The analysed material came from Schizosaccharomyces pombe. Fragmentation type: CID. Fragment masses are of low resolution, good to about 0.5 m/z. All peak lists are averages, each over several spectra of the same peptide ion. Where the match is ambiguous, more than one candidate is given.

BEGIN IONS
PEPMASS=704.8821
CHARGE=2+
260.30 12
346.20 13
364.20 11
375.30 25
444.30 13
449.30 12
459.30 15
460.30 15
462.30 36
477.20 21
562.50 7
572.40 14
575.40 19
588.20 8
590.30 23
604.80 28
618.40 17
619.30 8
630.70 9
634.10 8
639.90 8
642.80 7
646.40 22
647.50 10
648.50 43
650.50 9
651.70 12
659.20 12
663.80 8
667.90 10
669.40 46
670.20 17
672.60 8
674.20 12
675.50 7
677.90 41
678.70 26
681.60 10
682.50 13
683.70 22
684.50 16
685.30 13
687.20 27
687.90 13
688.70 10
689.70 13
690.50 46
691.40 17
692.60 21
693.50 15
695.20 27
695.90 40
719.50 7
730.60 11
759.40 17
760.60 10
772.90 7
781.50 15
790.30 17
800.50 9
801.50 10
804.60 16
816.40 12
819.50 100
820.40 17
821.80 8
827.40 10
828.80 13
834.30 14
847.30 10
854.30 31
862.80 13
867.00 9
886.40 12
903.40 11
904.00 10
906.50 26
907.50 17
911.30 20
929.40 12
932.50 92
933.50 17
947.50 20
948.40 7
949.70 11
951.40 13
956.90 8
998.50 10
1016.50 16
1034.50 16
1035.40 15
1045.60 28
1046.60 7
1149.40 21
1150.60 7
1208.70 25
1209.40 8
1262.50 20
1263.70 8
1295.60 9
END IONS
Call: ISYLLEDLSDLK
Conf.: 0.99
PTMs: none
Formula: C64H105N13O22
Calculated monoisotopic mass: 1407.7497 Da
Matched intensity: 43%
From protein: Actin-interacting protein 3 homolog (fat1, O13735)
Residues: 843-854
Order taken from the database: L11-K12
Ion assignments: {"260.30": "y2", "346.20": "b3-H2O", "364.20": "b3", "375.30": "y3", "444.30": "y4-H2O", "449.30": "a4", "459.30": "b4-H2O", "462.30": "y4", "477.20": "b4", "562.50": "a5", "572.40": "b5-H2O", "575.40": "y5", "590.30": "b5", "648.50": "y11(2+)", "690.50": "y6", "691.40": "y6+i", "695.90": "prec-H2O(2+)", "719.50": "b6", "816.40": "b7-H2O", "819.50": "y7", "820.40": "y7+i", "834.30": "b7", "932.50": "y8", "933.50": "y8+i", "947.50": "b8", "948.40": "b8+i", "1016.50": "b9-H2O", "1034.50": "b9", "1045.60": "y9", "1046.60": "y9+i", "1208.70": "y10", "1295.60": "y11"}